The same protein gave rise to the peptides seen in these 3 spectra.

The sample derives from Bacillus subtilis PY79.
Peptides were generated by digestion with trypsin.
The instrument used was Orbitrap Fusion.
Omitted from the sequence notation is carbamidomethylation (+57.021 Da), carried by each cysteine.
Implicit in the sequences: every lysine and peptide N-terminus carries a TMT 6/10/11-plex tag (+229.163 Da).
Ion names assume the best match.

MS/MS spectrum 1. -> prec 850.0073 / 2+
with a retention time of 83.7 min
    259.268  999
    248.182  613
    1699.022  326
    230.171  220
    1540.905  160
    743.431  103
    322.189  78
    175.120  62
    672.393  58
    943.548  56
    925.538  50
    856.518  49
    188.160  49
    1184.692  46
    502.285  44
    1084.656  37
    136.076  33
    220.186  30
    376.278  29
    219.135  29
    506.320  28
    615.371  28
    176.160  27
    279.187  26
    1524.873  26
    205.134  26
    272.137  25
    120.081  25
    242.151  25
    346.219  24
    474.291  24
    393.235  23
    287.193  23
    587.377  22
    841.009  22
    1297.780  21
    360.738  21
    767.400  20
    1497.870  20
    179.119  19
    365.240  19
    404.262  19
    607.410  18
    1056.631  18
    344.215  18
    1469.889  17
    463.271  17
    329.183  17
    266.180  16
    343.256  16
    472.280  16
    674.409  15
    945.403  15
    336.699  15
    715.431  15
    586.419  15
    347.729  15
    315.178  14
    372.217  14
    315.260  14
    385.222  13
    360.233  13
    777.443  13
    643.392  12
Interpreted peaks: 175.120 = y1, 643.392 = y5, 1084.656 = y10, 287.193 = b1, 344.215 = b2, 502.285 = b4, 615.371 = b5, 672.393 = b6, 743.431 = b7, 856.518 = b8, 943.548 = b9, 1056.631 = b10, 1184.692 = b11, 1297.780 = b12, 272.137 = y2-NH3, 385.222 = y3-NH3, 925.538 = b9-H2O, 474.291 = a4, 587.377 = a5, 715.431 = a7, 841.009 = prec-H2O++, 1699.022 = prec, 230.171 = intact tag
Best hit: GGGTLGALSLQLLNR
ID confidence: 0.99
Lower-ranked matches: none found

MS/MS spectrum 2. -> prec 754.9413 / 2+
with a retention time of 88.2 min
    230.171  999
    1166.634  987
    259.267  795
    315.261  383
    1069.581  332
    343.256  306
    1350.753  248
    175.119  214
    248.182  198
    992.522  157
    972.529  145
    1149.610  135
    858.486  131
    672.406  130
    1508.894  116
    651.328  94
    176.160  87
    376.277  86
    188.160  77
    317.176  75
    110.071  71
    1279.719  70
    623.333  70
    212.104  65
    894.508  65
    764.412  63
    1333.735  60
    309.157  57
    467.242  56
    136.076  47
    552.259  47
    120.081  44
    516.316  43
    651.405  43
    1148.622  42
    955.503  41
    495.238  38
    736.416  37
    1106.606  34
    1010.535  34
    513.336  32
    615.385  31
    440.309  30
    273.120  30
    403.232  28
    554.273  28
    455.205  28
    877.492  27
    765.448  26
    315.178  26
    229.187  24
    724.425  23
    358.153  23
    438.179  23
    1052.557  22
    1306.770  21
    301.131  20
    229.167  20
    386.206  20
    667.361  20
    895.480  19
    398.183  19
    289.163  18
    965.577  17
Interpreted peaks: 175.119 = y1, 403.232 = y3, 516.316 = y4, 615.385 = y5, 672.406 = y6, 858.486 = y7, 972.529 = y8, 1069.581 = y9, 1166.634 = y10, 343.256 = b1, 440.309 = b2, 651.405 = b4, 894.508 = b6, 273.120 = y2-NH3, 386.206 = y3-NH3, 955.503 = y8-NH3, 1052.557 = y9-NH3, 1148.622 = y10-H2O, 1149.610 = y10-NH3, 315.261 = a1, 212.104 = PN internal, 301.131 = NW internal, 309.157 = PPN internal, 358.153 = NWG internal, 398.183 = PNW internal, 455.205 = PNWG internal, 495.238 = PPNW internal, 552.259 = PPNWG internal, 554.273 = PNWGV internal, 651.328 = PPNWGV internal, 667.361 = PNWGVL internal, 230.171 = intact tag
Best hit: LPPNWGVLLDR
ID confidence: 0.99
Lower-ranked matches: none found

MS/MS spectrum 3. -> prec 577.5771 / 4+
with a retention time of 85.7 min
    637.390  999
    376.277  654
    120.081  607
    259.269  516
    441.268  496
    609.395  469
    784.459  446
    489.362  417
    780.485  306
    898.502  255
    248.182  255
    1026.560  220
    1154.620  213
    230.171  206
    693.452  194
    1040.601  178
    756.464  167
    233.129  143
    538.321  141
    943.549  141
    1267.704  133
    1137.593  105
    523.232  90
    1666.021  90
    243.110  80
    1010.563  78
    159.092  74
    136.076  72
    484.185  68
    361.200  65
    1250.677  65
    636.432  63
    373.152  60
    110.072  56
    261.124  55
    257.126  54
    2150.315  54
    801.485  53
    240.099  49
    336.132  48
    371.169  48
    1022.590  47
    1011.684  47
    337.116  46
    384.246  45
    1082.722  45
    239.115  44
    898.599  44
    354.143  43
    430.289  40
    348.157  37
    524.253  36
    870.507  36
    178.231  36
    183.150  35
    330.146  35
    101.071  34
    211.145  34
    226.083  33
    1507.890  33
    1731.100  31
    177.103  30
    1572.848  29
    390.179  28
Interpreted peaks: 376.277 = y1, 489.362 = y2, 636.432 = y3, 693.452 = y4, 780.485 = y5, 943.549 = y6, 1040.601 = y7, 384.246 = b2, 441.268 = b3, 538.321 = b4, 637.390 = b5, 784.459 = b6, 898.502 = b7, 1026.560 = b8, 1154.620 = b9, 1267.704 = b10, 1022.590 = y7-H2O, 1137.593 = b9-NH3, 1250.677 = b10-NH3, 609.395 = a5, 756.464 = a6, 870.507 = a7, 183.150 = LP-CO internal, 211.145 = LP internal, 233.129 = PY-CO internal, 243.110 = NQ internal, 257.126 = QQ internal, 261.124 = PY internal, 330.146 = PYS-H2O internal, 348.157 = PYS internal, 371.169 = NQQ internal, 390.179 = FNQ internal, 101.071 = Imm-Q, 120.081 = Imm-F, 136.076 = Imm-Y, 230.171 = intact tag
Best hit: PGGPVFNQQLPYSGFIK
ID confidence: 0.99
Lower-ranked matches: none found

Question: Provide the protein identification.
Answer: Putative sporulation hydrolase CotR (cotR, O06996).

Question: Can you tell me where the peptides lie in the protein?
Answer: GGGTLGALSLQLLNR (11-25), PGGPVFNQQLPYSGFIK (79-95), LPPNWGVLLDR (233-243).

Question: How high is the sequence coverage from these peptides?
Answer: 43/320 residues (13%).